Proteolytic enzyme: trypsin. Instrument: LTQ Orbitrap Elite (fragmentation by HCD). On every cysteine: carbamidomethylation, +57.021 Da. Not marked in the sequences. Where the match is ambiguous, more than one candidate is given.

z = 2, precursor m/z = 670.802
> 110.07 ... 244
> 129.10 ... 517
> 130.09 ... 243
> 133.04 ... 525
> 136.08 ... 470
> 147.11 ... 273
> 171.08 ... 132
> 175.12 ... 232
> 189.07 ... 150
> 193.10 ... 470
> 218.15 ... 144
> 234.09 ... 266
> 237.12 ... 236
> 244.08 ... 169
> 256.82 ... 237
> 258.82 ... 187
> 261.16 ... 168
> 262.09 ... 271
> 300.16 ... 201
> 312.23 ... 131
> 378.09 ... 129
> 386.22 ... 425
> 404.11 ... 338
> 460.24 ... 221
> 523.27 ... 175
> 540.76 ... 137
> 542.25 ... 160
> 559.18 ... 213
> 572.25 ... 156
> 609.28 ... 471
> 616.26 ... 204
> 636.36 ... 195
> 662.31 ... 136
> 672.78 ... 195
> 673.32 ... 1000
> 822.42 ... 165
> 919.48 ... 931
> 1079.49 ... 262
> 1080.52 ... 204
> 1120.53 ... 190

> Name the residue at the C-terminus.
That is arginine (R).

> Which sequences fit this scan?
CTCPGELHPNR (prob. 99%)

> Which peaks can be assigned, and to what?
110.07 (H immonium), 133.04 (a1), 175.12 (y1), 234.09 (a2), 244.08 (b2-H2O), 262.09 (b2), 300.16 (int(GEL)), 386.22 (y3), 404.11 (b3-H2O), 460.24 (y8²⁺), 523.27 (y4), 636.36 (y5), 822.42 (y7), 919.48 (y8), 1079.49 (y9)

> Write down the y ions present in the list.
y1, y3, y4, y5, y7, y8 and y9.